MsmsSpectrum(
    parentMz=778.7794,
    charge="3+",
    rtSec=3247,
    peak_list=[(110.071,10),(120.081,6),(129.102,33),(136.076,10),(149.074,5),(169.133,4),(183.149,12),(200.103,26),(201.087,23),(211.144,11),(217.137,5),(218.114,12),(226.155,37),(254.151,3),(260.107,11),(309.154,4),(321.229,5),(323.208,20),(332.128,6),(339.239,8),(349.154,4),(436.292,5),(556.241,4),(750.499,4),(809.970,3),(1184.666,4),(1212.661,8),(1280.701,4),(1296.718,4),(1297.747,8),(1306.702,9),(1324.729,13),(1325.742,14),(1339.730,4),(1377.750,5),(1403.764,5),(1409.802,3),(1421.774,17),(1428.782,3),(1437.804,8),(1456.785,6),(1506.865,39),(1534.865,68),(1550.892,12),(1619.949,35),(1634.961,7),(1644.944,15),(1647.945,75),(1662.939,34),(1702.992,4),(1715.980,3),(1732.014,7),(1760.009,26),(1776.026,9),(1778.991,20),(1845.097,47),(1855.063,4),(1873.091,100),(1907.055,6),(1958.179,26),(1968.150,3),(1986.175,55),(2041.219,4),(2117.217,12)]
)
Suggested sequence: LPKPPKPVSKMRMATPLLMQA
Estimated confidence: 0.90
Explained intensity: 42% | Bond coverage: 7 of 20 | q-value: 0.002 | Observed mass: 2333.316 Da
Peak identities: 218.114: y2+ | 349.154: y3+ | 211.144: b2+ | 339.239: b3+ | 436.292: b4+ | 1760.009: b16+ | 1873.091: b17+ | 1986.175: b18+ | 2117.217: b19+ | 200.103: y2-H2O+ | 201.087: y2-NH3+ | 332.128: y3-NH3+ | 321.229: b3-H2O+ | 1644.944: b15-H2O+ | 1968.150: b18-H2O+ | 183.149: a2+ | 1732.014: a16+ | 1845.097: a17+ | 1958.179: a18+ | 323.208: internal PKP

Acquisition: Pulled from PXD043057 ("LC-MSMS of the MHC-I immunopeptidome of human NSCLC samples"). Sample source (organism): Homo sapiens. Sample details: material: lung tumor tissue; clinical group: non-small cell lung carcinoma; extract: MHC class I immunoprecipitation (W6/32), eluted peptides. The peptides were not produced by a protease digestion step. MS/MS acquired on orbitrap.